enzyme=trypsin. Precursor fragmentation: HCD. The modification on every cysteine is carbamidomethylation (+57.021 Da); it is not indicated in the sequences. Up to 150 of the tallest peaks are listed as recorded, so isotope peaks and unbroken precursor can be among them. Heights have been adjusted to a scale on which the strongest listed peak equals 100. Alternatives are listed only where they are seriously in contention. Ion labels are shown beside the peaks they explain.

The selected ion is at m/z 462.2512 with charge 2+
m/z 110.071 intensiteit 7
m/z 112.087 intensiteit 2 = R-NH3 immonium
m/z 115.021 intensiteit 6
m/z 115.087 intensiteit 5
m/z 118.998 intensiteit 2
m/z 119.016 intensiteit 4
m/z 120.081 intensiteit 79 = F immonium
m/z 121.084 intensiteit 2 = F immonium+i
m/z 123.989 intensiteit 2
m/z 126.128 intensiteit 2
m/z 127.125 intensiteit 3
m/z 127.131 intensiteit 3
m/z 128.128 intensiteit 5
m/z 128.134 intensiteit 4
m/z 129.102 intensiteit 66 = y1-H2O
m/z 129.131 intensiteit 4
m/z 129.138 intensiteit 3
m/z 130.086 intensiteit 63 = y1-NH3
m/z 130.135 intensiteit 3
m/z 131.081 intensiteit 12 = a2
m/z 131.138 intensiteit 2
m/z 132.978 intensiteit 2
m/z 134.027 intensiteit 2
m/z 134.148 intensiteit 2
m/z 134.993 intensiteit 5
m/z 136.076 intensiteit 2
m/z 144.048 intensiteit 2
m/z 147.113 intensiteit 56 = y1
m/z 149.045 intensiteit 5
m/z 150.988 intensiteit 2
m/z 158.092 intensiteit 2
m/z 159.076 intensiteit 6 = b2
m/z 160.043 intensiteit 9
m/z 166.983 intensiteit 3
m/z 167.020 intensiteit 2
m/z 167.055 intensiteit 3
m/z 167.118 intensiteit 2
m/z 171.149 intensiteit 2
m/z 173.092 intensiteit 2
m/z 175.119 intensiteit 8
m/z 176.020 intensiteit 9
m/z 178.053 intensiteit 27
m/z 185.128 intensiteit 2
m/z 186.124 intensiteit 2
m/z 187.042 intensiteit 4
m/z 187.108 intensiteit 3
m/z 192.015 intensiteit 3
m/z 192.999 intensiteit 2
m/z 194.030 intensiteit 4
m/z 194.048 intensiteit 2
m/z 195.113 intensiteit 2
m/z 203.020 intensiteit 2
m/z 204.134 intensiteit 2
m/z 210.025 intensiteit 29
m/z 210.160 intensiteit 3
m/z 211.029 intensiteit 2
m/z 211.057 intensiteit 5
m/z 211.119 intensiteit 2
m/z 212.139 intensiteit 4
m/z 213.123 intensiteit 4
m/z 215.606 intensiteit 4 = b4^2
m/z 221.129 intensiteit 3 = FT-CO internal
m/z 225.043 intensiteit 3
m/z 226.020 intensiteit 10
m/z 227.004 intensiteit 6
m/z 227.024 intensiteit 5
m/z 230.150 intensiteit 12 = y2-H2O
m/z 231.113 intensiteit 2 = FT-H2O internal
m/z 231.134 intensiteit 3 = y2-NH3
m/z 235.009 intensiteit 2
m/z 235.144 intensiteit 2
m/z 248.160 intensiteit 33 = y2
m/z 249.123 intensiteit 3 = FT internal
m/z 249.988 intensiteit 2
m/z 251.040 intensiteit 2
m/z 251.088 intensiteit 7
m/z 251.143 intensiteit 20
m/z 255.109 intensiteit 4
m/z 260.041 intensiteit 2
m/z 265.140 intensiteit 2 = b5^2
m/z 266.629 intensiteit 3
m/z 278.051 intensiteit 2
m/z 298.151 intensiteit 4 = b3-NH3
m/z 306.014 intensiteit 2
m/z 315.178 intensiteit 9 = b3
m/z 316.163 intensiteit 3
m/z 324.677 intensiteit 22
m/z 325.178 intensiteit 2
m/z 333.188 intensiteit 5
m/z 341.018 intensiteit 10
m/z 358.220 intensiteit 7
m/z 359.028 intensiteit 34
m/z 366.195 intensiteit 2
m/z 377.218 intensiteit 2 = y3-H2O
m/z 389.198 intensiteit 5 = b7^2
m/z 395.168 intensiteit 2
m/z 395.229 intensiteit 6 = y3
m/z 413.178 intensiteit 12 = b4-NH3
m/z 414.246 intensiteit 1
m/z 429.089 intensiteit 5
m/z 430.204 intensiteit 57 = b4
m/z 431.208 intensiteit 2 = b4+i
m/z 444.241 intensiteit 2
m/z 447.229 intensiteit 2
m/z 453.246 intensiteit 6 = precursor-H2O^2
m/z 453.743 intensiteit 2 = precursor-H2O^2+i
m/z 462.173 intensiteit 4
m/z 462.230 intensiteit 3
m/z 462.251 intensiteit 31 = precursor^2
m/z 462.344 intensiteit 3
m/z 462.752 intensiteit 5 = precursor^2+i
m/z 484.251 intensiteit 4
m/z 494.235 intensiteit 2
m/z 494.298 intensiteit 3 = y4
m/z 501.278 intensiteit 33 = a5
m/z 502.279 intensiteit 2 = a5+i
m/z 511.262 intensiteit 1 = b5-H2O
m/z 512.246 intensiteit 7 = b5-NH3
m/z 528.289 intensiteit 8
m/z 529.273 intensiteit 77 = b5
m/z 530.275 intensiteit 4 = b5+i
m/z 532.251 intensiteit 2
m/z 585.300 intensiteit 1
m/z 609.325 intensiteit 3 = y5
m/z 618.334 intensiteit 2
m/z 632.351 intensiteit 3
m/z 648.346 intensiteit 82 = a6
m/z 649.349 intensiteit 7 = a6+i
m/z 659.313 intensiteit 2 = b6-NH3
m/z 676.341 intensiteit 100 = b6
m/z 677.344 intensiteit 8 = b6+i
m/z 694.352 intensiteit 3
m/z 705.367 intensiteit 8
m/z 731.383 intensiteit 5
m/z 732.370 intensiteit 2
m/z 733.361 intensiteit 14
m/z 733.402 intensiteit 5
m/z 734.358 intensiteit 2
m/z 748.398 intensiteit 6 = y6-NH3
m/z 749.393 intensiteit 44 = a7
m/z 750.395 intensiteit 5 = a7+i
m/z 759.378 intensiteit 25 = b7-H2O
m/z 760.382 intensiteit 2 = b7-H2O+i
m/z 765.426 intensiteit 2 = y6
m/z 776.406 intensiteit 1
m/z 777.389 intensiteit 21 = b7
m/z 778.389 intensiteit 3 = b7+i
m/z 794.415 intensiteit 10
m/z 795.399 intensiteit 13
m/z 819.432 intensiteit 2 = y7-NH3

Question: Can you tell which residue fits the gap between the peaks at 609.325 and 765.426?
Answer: The difference is 156.101, which corresponds to arginine (R), residue mass 156.101.

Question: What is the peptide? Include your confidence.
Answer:
1) SARDVFTK (prob. 99%)

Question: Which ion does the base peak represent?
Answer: It is b6 at m/z 676.341: the first 6 residues (SARDVF), charge 1+.

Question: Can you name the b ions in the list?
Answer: b2, b3, b4, b5, b6 and b7.

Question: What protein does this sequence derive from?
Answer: Non-selective voltage-gated ion channel VDAC1 (Vdac1, Q60932, Mus musculus), residues 26 to 33.